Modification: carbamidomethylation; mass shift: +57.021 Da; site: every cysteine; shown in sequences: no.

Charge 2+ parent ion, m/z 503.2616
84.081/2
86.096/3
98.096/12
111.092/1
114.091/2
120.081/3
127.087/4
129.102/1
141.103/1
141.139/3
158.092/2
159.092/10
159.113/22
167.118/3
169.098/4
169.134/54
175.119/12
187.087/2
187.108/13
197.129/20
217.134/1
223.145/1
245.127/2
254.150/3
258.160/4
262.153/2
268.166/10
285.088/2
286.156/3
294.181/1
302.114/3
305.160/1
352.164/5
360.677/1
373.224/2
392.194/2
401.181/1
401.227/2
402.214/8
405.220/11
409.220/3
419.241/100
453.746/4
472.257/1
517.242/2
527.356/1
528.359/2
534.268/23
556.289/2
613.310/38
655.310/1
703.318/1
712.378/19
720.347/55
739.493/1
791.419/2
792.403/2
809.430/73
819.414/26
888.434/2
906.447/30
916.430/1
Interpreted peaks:
- 175.119: y(1) +R
- 419.241: y(3) +PF
- 534.268: y(4) +D
- 720.347: y(5) +W
- 360.677: y(5)^2
- 819.414: y(6) +V
- 906.447: y(7) +S
- 187.108: b(2) +VS
- 472.257: b(4) +VW
- 158.092: y(1)-17
- 305.160: y(2)-17
- 401.227: y(3)-18
- 402.214: y(3)-17
- 517.242: y(4)-17
- 703.318: y(5)-17
- 352.164: y(5)-17^2
- 888.434: y(7)-18
- 169.098: b(2)-18
- 268.166: b(3)-18
- 159.113: a(2)
- 217.134: internal-PF-28
- 245.127: internal-PF
- 258.160: internal-VW-28
- 286.156: internal-VW
- 302.114: internal-WD
- 401.181: internal-VWD
- 120.081: immonium F
- 159.092: immonium W
Best candidate: VSVWDPFR (99%)
PTMs: none
Formula: C48H68N12O12
Monoisotopic mass: 1004.5080 Da
Precursor error: +0.7 ppm
Intensity explained: 55%
Bond coverage: 6 of 7
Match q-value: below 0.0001
From protein: Tyrosine/serine/threonine protein phosphatase (KIW84_041507, A0A9D4XCS0)
Observed mass: 1004.509 Da
Residues the ladder does not order: P6-F7

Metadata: Species sampled: Lathyrus oleraceus. Sample details: material: chloroplast membrane fraction; extract: sucrose gradient membrane fraction, in-gel tryptic digest. Protease used: trypsin. The instrument in this experiment was Orbitrap Eclipse.